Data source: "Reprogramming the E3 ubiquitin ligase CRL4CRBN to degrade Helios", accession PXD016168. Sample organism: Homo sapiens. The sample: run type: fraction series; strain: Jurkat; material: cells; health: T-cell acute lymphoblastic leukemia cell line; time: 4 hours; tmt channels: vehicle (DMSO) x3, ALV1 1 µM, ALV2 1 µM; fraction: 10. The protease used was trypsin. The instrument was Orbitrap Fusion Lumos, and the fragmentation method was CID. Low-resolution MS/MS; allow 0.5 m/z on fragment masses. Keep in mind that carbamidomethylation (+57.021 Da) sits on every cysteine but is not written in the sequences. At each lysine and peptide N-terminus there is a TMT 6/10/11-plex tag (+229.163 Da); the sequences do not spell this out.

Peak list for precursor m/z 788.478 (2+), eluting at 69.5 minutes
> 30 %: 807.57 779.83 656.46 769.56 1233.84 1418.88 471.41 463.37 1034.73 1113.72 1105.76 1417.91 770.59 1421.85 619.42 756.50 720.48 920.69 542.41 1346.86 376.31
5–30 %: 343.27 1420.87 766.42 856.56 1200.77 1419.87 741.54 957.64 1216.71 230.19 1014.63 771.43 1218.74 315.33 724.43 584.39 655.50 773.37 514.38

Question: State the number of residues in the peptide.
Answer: 11 residues long.

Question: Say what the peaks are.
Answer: 376.31 (y(1) +K), 463.37 (y(2) +S), 619.42 (y(4) +GV), 720.48 (y(5) +T), 807.57 (y(6) +S), 920.69 (y(7) +I), 1034.73 (y(8) +N), 1105.76 (y(9) +A), 1233.84 (y(10) +Q), 343.27 (b(1) +L), 471.41 (b(2) +Q), 542.41 (b(3) +A), 656.46 (b(4) +N), 769.56 (b(5) +I), 856.56 (b(6) +S), 957.64 (b(7) +T), 1014.63 (b(8) +G), 1113.72 (b(9) +V), 1200.77 (b(10) +S), 1216.71 (y(10)-NH3), 315.33 (a(1)), 514.38 (a(3)), 741.54 (a(5)), 779.83 (precursor-H2O++), 770.59 (b(5) isotope)

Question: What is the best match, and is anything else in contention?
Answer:
1. LQANISTGVSK, probability 0.99

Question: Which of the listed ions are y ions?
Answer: y1, y2, y4, y5, y6, y7, y8, y9 and y10.

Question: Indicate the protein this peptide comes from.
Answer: Small subunit processome component 20 homolog (UTP20, O75691), residues 634 to 644.

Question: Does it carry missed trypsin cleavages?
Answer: Missed sites: 0.

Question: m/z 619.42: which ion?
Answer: Peak at m/z 619.42, assigned y(4): the last 4 residues (GVSK), charge 1+.